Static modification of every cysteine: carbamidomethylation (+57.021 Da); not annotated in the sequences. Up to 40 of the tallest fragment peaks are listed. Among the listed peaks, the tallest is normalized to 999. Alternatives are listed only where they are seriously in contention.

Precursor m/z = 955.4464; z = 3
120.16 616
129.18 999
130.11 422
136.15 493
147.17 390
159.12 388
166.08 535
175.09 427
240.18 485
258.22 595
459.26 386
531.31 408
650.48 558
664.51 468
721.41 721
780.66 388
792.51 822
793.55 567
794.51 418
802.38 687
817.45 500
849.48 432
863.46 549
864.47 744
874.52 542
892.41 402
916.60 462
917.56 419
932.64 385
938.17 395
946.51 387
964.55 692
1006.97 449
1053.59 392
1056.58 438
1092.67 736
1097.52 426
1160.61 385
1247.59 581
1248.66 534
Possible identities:
1. EKLCYVALDFEQEM[+15.9949]QTAAASSSLEK (99%)
Mods: oxidation on M14
Elemental formula: C122H194N30O45S2
Intensity explained: 46%
Bonds covered: 10 of 24
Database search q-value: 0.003
Protein match: Actin (A0A913Y8A7)
Position in protein: 215-239
Species: Exaiptasia diaphana
Precursor neutral mass: 2863.317 Da
What each peak is: 120.16 F immonium | 129.18 y1-H2O | 136.15 Y immonium | 147.17 y1 | 240.18 b2-H2O | 258.22 b2 | 531.31 b4 | 650.48 y6 | 721.41 y7 | 792.51 y8 | 863.46 y9 | 864.47 b7 | 964.55 y10 | 1092.67 y11 or b9 | 1247.59 y22(2+)

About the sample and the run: The sample was taken from Exaiptasia diaphana. The sample: material: host tissue fraction (symbionts removed). The protease used was trypsin. Fragmentation by HCD; spectra measured on Orbitrap Fusion Lumos. Expect fragment mass errors of up to 0.5 m/z.